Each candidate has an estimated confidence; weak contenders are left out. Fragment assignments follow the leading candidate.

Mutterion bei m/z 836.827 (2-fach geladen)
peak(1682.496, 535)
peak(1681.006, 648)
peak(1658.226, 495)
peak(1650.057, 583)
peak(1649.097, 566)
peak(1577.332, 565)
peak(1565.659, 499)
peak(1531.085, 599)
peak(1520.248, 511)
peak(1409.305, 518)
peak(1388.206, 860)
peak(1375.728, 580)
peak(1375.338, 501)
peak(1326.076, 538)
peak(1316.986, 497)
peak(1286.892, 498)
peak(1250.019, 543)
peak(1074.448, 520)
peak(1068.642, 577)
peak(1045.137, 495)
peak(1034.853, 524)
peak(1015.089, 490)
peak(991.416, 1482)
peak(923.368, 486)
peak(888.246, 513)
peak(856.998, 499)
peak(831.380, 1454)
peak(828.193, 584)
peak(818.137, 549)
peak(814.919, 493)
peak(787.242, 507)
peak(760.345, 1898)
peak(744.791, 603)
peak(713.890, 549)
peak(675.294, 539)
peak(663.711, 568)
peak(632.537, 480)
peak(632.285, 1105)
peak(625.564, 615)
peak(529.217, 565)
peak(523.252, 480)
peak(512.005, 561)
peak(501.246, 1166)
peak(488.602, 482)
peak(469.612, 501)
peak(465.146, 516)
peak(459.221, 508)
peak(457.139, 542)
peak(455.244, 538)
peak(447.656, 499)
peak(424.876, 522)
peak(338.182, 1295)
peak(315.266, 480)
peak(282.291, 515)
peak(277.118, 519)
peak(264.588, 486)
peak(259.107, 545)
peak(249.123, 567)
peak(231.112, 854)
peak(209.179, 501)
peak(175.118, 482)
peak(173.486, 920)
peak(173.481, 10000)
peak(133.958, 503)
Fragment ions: 175.118 y1 +R | 338.182 y2 +Y | 501.246 y3 +Y | 632.285 y4 +M | 760.345 y5 +Q | 831.380 y6 +A | 991.416 y7 +C(+57.02) | 277.118 b2 +EF | 1074.448 y8-CH4SO | 259.107 b2-H2O | 249.123 a2
Call: EFEEM(+15.99)C(+57.02)AQMYYR (99%)
Modified residues: oxidation on M5 and carbamidomethylation on C6 | Molecular formula: C71H101N17O24S3 | Theoretical neutral mass: 1671.6368 Da | Share of listed intensity explained: 22% | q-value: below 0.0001 | Organism: Chlamydomonas reinhardtii | Measured neutral mass: 1671.639 Da

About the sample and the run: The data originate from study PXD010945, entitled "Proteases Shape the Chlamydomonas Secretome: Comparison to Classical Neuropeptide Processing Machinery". Source organism: Chlamydomonas reinhardtii. Sample details: material: soluble secretome of mating gametes; extract: SDS-PAGE gel slice, tryptic digest. For digestion, trypsin was used. Data were collected with HCD fragmentation on Orbitrap Fusion.